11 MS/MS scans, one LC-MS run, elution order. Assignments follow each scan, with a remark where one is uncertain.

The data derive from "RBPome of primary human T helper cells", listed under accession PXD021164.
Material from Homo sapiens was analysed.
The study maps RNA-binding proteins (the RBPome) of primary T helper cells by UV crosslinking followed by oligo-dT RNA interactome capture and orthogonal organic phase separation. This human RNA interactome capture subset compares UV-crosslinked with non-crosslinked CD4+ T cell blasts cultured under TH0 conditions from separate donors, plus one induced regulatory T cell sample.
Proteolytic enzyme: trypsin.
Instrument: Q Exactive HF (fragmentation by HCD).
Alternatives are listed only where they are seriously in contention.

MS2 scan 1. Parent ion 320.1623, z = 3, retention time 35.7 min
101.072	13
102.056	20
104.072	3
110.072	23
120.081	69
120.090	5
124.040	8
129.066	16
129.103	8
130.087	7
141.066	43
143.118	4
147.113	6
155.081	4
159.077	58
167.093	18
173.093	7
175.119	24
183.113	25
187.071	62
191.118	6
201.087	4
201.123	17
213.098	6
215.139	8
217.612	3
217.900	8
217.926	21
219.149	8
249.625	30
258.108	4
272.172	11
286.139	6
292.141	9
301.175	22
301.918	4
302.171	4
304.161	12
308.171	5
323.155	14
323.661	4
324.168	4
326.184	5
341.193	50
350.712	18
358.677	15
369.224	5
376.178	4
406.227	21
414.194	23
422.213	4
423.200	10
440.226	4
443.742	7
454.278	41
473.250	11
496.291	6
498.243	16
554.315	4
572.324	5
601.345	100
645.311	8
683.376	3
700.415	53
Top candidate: LEAFH[Carbamidomethyl]ER [leaning]
Observed mass: 957.465 Da
Peak identities: 102.06: imm E; 110.07: imm H; 120.08: imm F; 175.12: y1; 215.14: a2; 249.63: y3++; 304.16: y2; 323.16: y4++; 358.68: y5++; 414.19: y6-H2O++; 423.20: y6++; 498.24: y3; 645.31: y4

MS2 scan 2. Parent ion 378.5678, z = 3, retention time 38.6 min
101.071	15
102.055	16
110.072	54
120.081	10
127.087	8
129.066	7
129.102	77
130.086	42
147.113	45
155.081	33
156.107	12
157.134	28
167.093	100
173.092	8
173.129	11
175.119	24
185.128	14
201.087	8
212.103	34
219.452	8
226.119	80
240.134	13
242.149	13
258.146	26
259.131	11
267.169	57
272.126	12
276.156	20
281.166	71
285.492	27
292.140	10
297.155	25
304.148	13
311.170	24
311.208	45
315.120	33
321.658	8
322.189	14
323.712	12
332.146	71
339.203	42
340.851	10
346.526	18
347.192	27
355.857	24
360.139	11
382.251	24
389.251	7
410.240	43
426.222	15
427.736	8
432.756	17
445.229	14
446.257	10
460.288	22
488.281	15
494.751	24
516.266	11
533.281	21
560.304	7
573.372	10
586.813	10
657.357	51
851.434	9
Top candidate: IRPH[Carbamidomethyl]IATLR [tentative]
Observed mass: 1132.682 Da
Peak identities: 110.07: imm H; 127.09: b2-NH3++; 175.12: y1; 281.17: b4++; 389.25: y3; 432.76: y7++; 460.29: y4; 573.37: y5

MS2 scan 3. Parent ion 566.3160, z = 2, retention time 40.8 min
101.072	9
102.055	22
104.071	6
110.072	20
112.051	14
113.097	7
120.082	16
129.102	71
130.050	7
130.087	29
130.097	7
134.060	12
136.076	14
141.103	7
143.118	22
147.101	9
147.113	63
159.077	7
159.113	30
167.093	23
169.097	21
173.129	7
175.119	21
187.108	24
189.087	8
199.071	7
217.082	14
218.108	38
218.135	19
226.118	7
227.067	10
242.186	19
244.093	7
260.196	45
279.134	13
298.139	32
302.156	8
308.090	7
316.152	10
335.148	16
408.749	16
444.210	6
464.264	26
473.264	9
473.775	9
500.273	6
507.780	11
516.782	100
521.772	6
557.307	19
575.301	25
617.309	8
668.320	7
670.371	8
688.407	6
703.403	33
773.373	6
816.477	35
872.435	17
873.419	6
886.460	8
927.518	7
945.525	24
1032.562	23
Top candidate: VSELKE[Carbamidomethyl]ELK [doubtful]; alternatively VSELKEE[Carbamidomethyl]LK [doubtful]
Too few site-determining ions to place the modification firmly.
Observed mass: 1130.617 Da
Peak identities for the leading candidate: 102.06: imm E; 129.10: y1-H2O; 130.09: y1-NH3; 147.11: y1; 159.11: a2; 169.10: b2-H2O; 187.11: b2; 189.09: internal-SE-CO; 199.07: internal-SE-H2O; 217.08: internal-SE; 242.19: y2-H2O; 260.20: y2; 298.14: b3-H2O; 316.15: b3; 408.75: y6++; 444.21: internal-KE[Carbamidomethyl]E; 464.26: y7-H2O++; 473.26: y7++; 507.78: y8-H2O++; 516.78: y8++; 557.31: precursor-H2O++; 575.30: y4; 703.40: y5; 816.48: y6; 872.44: b7; 927.52: y7-H2O; 945.53: y7; 1032.56: y8

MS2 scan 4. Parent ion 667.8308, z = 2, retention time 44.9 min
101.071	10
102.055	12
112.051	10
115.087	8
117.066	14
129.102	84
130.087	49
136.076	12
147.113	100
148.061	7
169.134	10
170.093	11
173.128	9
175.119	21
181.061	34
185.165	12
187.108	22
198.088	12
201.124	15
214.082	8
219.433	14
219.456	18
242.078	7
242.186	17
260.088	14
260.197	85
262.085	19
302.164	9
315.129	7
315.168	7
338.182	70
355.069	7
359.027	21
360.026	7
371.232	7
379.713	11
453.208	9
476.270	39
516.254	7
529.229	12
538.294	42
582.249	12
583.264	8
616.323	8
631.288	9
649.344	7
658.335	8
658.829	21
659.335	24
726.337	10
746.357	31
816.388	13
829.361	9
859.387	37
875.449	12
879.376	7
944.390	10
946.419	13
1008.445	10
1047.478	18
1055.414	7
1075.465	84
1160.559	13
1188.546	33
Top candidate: [Carbamidomethyl]-SDQSRLDSELK [tentative]; alternatively SD[Carbamidomethyl]QSRLDSELK [doubtful]
Too few site-determining ions to place the modification firmly.
Observed mass: 1333.647 Da
Peak identities for the leading candidate: 101.07: imm Q; 102.06: imm E; 117.07: a1; 129.10: y1-H2O; 130.09: y1-NH3; 147.11: y1; 242.08: b2-H2O; 242.19: y2-H2O; 260.09: b2; 260.20: y2; 371.23: y3-H2O; 476.27: y4; 529.23: b9-H2O++; 538.29: y9++; 658.83: precursor-H2O++; 659.34: precursor-H2O++ isotope; 859.39: b7; 946.42: b8; 1075.47: b9; 1160.56: a10; 1188.55: b10

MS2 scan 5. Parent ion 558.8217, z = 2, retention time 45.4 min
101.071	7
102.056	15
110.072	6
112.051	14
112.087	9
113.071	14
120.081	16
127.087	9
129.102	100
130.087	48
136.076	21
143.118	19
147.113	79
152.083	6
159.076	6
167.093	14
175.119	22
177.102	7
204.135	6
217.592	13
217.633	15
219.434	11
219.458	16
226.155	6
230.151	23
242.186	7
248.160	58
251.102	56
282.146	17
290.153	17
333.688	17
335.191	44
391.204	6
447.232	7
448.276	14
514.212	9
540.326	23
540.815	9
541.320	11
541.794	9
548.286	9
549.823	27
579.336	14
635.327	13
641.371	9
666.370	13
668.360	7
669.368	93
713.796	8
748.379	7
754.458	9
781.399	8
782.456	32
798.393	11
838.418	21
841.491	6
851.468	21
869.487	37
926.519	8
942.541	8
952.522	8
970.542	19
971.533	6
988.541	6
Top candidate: [Carbamidomethyl]-RINVELSTK [tentative]
Observed mass: 1115.629 Da
Peak identities: 102.06: imm E; 112.09: imm R-NH3; 129.10: y1-H2O; 130.09: y1-NH3; 147.11: y1; 230.15: y2-H2O; 248.16: y2; 335.19: y3; 448.28: y4; 540.33: b4; 549.82: precursor-H2O++; 641.37: a5; 669.37: b5; 754.46: a6; 782.46: b6; 841.49: a7; 851.47: b7-H2O; 869.49: b7; 942.54: a8; 952.52: b8-H2O; 970.54: b8

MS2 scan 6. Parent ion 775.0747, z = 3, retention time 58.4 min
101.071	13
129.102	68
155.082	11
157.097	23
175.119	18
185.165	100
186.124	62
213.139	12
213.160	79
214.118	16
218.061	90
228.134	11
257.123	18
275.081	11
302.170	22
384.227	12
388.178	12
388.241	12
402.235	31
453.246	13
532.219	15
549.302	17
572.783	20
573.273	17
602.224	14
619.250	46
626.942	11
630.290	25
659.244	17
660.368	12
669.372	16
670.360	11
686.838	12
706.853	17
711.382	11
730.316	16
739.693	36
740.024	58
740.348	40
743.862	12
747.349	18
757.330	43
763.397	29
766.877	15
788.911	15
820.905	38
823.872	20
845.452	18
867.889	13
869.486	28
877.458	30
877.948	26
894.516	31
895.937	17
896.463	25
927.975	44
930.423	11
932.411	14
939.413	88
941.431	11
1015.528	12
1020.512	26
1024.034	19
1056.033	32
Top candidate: VLAGQTLDINM[Oxidation]AGEPKPD[Carbamidomethyl]RPK [doubtful]
Observed mass: 2322.202 Da
Peak identities: 101.07: imm Q; 129.10: y1-H2O; 185.17: a2; 213.16: b2; 257.12: internal-AGQ; 669.37: y5; 706.85: y12++; 763.40: y13++; 788.91: y14-CH4SO++; 820.91: y14++; 845.45: y15-CH4SO++; 877.46: y15++; 894.52: y7; 927.98: y16++; 1020.51: y18++; 1024.03: y19-CH4SO++; 1056.03: y19++

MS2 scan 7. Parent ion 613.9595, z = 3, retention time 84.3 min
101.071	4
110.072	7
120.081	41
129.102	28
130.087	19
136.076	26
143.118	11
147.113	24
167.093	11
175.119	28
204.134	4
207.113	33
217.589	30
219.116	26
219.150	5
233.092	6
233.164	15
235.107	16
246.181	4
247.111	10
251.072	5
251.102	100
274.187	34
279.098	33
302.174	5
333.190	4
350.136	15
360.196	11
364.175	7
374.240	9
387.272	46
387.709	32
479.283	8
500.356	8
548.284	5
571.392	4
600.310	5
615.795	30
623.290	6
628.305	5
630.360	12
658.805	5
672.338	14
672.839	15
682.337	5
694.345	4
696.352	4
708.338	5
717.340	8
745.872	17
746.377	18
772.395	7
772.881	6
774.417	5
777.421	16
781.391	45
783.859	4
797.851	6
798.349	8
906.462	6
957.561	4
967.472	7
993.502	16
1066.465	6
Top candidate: DYAFIH[Carbamidomethyl]FDERDGAVK [tentative]; alternatively DYAFIHFD[Carbamidomethyl]ERDGAVK [doubtful]
Too few site-determining ions to place the modification firmly.
Observed mass: 1838.857 Da
Peak identities for the leading candidate: 110.07: imm H; 120.08: imm F; 129.10: y1-H2O; 130.09: y1-NH3; 136.08: imm Y; 147.11: y1; 207.11: internal-YA-CO; 235.11: internal-YA; 246.18: y2; 251.10: a2; 279.10: b2; 350.14: b3; 374.24: y4; 387.71: y7++; 615.80: y10++; 672.34: y11++; 672.84: y11++ isotope; 745.87: y12++; 746.38: y12++ isotope; 772.40: y13-H2O++; 772.88: y13-NH3++; 774.42: y7; 781.39: y13++; 797.85: b13++; 798.35: b13++ isotope; 1066.47: b8

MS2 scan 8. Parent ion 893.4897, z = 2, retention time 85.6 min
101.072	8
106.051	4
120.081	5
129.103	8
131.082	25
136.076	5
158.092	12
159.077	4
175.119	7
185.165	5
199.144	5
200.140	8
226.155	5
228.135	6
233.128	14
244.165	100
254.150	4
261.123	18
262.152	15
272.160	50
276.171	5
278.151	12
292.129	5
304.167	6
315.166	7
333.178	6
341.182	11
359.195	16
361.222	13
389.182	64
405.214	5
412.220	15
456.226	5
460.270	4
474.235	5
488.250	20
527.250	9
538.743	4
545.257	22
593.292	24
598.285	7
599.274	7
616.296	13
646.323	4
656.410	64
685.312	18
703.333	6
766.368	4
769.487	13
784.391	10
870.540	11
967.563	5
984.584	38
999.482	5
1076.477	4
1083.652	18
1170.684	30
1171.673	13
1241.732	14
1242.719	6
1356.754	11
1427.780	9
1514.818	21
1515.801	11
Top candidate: [Carbamidomethyl]-TLSADASVNTLPVVVSR [tentative]
Observed mass: 1784.965 Da
Peak identities: 131.08: a1; 158.09: y1-NH3; 159.08: b1; 175.12: y1; 199.14: internal-VV; 244.17: a2; 254.15: b2-H2O; 262.15: y2; 272.16: b2; 315.17: internal-VNT; 341.18: b3-H2O; 359.20: b3; 361.22: y3; 412.22: b4-H2O; 527.25: b5-H2O; 545.26: b5; 598.29: b6-H2O; 616.30: b6; 656.41: y6; 685.31: b7-H2O; 703.33: b7; 769.49: y7; 784.39: b8-H2O; 870.54: y8; 967.56: y9-NH3; 984.58: y9; 999.48: b10-H2O; 1083.65: y10; 1170.68: y11; 1241.73: y12; 1356.75: y13; 1427.78: y14; 1514.82: y15

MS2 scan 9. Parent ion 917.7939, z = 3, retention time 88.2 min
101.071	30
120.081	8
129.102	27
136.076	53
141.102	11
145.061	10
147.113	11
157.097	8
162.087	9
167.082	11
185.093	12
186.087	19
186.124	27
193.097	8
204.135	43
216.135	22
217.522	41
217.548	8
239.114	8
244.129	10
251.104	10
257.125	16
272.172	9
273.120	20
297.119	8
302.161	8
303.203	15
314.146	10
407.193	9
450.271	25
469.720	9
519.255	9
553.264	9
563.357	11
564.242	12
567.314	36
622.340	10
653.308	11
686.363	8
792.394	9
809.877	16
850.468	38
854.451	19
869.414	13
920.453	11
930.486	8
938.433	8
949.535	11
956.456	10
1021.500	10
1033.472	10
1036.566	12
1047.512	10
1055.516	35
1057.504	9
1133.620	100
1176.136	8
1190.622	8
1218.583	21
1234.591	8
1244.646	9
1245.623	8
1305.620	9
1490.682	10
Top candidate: KYGGPPPD[Carbamidomethyl]SVYSGQQPSVGTEIFVGK [tentative]; alternatively [Carbamidomethyl]-KYGGPPPDSVYSGQQPSVGTEIFVGK [doubtful]
Too few site-determining ions to place the modification firmly.
Observed mass: 2750.360 Da
Peak identities for the leading candidate: 101.07: imm Q; 120.08: imm F; 129.10: y1-H2O; 136.08: imm Y; 145.06: internal-SG; 147.11: y1; 157.10: internal-VG; 167.08: internal-PS-H2O; 185.09: internal-PS; 186.09: internal-GQ; 186.12: y2-H2O; 204.14: y2; 244.13: internal-SVG; 251.10: internal-YS; 257.13: internal-QQ; 273.12: internal-SGQ; 303.20: y3; 314.15: internal-GQQ; 407.19: internal-VYSG; 450.27: y4; 469.72: b9-H2O++; 519.26: b10-H2O++; 553.26: internal-PPD[Carbamidomethyl]SV; 563.36: y5; 567.31: y11++; 622.34: y12-H2O++; 653.31: b12++; 686.36: y13-H2O++; 809.88: b15++; 850.47: y8; 869.41: b8; 938.43: b9-H2O; 949.54: y9; 956.46: b9; 1036.57: y10; 1055.52: b10; 1133.62: y11; 1218.58: b11; 1244.65: y12-NH3; 1305.62: b12; 1490.68: b14

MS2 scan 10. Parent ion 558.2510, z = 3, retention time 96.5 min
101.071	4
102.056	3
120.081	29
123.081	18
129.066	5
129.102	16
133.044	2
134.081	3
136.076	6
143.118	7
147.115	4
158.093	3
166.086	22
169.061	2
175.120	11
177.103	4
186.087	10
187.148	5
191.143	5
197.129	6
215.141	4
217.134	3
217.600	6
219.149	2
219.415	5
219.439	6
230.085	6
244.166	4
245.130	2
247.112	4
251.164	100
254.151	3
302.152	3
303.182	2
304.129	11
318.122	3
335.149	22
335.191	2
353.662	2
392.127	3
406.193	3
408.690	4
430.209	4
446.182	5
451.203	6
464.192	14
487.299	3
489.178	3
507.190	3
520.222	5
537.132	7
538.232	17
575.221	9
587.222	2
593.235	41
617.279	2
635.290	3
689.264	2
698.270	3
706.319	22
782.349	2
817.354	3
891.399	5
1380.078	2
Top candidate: [Carbamidomethyl]-VM[Oxidation]FSPFGQIEEC[Carbamidomethyl]R [leaning]
Observed mass: 1671.731 Da
Peak identities: 101.07: imm Q; 102.06: imm E; 120.08: imm F; 129.10: a1; 133.04: imm C(cam); 158.09: y1-NH3; 175.12: y1; 186.09: internal-GQ; 217.13: internal-PF-CO; 245.13: internal-PF; 302.15: internal-PFG; 304.13: b2; 318.12: y2-NH3; 335.15: y2; 353.66: y5++; 408.69: y6-H2O++; 430.21: internal-PFGQ; 446.18: y3-H2O; 451.20: b3; 464.19: y3; 520.22: b4-H2O; 538.23: b4; 575.22: y4-H2O; 593.24: y4; 617.28: b5-H2O; 635.29: b5; 706.32: y5; 782.35: b6; 817.35: y6-NH3; 891.40: y7

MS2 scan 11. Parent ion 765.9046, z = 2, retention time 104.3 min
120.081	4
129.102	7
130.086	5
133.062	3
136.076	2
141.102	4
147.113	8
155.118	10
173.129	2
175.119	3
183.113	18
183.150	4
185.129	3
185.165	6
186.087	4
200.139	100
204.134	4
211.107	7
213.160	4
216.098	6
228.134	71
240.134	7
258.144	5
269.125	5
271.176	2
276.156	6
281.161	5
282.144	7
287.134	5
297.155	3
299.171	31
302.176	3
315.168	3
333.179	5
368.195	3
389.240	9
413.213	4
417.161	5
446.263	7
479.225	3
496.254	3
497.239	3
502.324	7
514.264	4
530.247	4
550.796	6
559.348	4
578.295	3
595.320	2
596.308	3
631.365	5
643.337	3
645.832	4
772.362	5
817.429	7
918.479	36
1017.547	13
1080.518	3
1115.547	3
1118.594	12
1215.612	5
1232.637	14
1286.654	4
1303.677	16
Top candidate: NLANTVTE[Carbamidomethyl]EILEK [leaning]
Observed mass: 1529.795 Da
Peak identities: 129.10: y1-H2O; 130.09: y1-NH3; 147.11: y1; 185.13: internal-LA; 186.09: internal-AN; 200.14: a2; 211.11: b2-NH3; 216.10: internal-NT; 228.13: b2; 258.14: y2-H2O; 269.13: internal-ANT-H2O; 271.18: a3; 276.16: y2; 281.16: b3-H2O; 282.14: b3-NH3; 287.13: internal-ANT; 297.16: internal-NTV-H2O; 299.17: b3; 315.17: internal-NTV; 389.24: y3; 413.21: b4; 417.16: internal-TE[Carbamidomethyl]E; 496.25: b5-H2O; 497.24: b5-NH3; 502.32: y4; 514.26: b5; 530.25: internal-TE[Carbamidomethyl]EI; 550.80: y9-H2O++; 595.32: b6-H2O; 596.31: b6-NH3; 631.37: y5; 643.34: y11-H2O++; 817.43: y6; 918.48: y7; 1017.55: y8; 1118.59: y9; 1215.61: y10-NH3; 1232.64: y10; 1286.65: y11-NH3; 1303.68: y11